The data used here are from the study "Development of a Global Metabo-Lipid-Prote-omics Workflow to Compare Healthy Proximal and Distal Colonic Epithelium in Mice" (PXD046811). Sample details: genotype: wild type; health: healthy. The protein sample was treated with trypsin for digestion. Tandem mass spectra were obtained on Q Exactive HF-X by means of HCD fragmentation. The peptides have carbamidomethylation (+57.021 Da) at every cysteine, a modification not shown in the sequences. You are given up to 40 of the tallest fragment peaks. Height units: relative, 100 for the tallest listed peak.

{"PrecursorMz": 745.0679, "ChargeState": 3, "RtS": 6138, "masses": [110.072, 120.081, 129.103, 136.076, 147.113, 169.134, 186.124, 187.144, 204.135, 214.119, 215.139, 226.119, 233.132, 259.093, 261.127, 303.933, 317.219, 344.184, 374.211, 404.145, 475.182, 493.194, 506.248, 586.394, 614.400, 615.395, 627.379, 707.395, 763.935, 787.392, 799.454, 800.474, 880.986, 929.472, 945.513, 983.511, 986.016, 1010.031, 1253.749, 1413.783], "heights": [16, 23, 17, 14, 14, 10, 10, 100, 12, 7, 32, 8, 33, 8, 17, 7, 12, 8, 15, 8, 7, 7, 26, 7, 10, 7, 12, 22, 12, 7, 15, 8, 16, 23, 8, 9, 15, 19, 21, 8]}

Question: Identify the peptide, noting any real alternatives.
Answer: TIEEYAICPDLKVDLGVLGK
Est. probability: 99%

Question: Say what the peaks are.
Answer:
a2	187.14
b2	215.14
y13^2+	707.40
y12	1253.75
y18^2+	1010.03
y1-18	129.10
y16^2+	880.99
y15^2+	799.45
Y immonium	136.08
y1	147.11
y3	317.22
y14^2+	763.94
y12^2+	627.38
y2	204.14
y2-18	186.12
int. EE	259.09
y13	1413.78
b3	344.18
y17^2+	945.51
int. EEYA	493.19
y6	586.39

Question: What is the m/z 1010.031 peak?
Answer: That's y18^2+ at m/z 1010.031, in other words the last 18 residues (EEYAICPDLKVDLGVLGK), charge 2+.

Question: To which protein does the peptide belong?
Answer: Phosphoglucomutase-1 (Pgm1, Q9D0F9), residues 153 to 172.